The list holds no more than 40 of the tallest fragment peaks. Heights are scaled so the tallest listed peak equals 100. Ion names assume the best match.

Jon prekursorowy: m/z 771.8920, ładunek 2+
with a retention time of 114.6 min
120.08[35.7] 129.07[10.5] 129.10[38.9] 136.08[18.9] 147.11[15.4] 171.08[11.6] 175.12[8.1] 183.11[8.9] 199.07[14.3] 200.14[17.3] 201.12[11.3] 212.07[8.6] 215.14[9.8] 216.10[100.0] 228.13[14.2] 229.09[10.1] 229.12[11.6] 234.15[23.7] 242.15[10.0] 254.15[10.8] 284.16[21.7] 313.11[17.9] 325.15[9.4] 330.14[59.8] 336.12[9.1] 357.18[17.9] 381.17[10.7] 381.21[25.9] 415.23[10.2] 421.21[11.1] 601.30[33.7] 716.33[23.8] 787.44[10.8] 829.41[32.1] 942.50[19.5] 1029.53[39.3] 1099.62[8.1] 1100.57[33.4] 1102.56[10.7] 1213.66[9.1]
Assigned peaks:
147.11: y1 +K
234.15: y2 +S
381.21: y3 +F
716.33: y6 +DGY
829.41: y7 +L
1029.53: y9 +SI
1100.57: y10 +A
1213.66: y11 +L
216.10: b2 +TN
330.14: b3 +N
601.30: b6 +LAS
942.50: b9 +ILD
129.10: y1-H2O
199.07: b2-NH3
313.11: b3-NH3
183.11: internal-SI-H2O
200.14: internal-NL-CO
201.12: internal-SI
228.13: internal-NL
229.09: internal-NN
229.12: internal-LD
336.12: internal-DGY
120.08: imm(F)
136.08: imm(Y)
Top candidate: TNNLASILDGYFSK
Assignment confidence: 99%
Close rivals: none
Modifications: none | Calculated monoisotopic mass: 1541.7726 Da | Intensity explained: 78% | Bonds covered: 11 of 13 | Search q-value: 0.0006

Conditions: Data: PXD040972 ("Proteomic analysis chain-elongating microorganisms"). Sample details: organism: Clostridium kluyveri-dominated enrichment culture; material: cell pellet; medium: mineral medium. The enzyme used for digestion was trypsin. The peptide ions were fragmented by HCD; the mass spectrometer was Q Exactive.